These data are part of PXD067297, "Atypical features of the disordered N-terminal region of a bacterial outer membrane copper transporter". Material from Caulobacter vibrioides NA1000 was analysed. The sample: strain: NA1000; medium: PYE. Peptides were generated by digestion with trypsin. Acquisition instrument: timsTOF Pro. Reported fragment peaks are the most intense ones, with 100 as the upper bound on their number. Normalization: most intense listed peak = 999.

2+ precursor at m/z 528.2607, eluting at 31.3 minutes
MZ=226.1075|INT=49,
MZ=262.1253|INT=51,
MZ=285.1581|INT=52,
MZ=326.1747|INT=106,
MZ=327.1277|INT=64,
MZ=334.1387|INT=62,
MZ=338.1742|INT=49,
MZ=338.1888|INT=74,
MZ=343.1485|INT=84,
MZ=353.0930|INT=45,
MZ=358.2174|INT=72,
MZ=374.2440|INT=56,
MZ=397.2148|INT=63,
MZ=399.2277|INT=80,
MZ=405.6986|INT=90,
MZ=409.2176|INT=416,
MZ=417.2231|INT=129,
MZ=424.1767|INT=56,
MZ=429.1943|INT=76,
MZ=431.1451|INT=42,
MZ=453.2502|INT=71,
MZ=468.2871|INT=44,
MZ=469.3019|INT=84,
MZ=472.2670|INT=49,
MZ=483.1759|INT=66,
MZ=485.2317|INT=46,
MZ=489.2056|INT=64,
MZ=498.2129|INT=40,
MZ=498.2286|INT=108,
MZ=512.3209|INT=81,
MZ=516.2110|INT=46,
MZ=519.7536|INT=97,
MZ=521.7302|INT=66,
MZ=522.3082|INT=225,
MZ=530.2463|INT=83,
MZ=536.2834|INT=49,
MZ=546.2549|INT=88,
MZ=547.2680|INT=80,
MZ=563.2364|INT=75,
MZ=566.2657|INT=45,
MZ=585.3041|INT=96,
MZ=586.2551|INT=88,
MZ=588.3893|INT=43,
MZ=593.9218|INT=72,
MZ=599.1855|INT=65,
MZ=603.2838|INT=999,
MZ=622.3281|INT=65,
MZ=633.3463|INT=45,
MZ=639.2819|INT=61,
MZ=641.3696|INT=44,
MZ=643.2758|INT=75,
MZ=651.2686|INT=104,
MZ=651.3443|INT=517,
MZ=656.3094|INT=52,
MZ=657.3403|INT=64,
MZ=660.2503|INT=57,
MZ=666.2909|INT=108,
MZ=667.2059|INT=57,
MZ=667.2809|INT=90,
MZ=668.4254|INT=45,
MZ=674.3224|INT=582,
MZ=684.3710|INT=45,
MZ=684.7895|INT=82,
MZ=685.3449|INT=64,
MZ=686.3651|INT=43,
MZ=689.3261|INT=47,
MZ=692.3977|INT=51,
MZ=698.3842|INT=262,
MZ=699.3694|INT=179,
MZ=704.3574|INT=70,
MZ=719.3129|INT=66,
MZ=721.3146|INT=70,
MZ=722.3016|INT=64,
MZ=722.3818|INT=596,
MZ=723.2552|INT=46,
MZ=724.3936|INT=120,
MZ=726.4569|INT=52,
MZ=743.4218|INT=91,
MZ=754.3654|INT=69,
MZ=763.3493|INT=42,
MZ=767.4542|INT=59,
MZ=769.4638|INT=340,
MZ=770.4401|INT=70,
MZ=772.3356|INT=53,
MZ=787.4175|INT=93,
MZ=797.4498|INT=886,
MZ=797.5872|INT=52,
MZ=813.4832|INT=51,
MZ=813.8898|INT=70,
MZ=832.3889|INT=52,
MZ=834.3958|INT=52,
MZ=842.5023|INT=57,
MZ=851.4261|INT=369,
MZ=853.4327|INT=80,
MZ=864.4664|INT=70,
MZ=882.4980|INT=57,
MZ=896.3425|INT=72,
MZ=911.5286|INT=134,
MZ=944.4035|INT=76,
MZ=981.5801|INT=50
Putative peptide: GFEAELAYR
Match probability: 0.99
Mods: none
Elemental formula: C48H70N12O15
Error: -1.4 ppm
Protein: TonB-dependent receptor (CCNA_00214, A0A0H3C421)
Taxon: Caulobacter vibrioides
Annotation:
y5^2+ 326.1747
b3 334.1387
y3 409.2176
b5-H2O 516.2110
precursor-NH3^2+ 519.7536
y4 522.3082
y5 651.3443
y6 722.3818
y7-NH3 834.3958
y7 851.4261
Probable second peptide in the scan: LRELEGVLAGEGQGR, 3+, precursor 528.62. Ions: b4 512.3209, y6 603.2838, y7 674.3224, b6 698.3842, b7 797.4498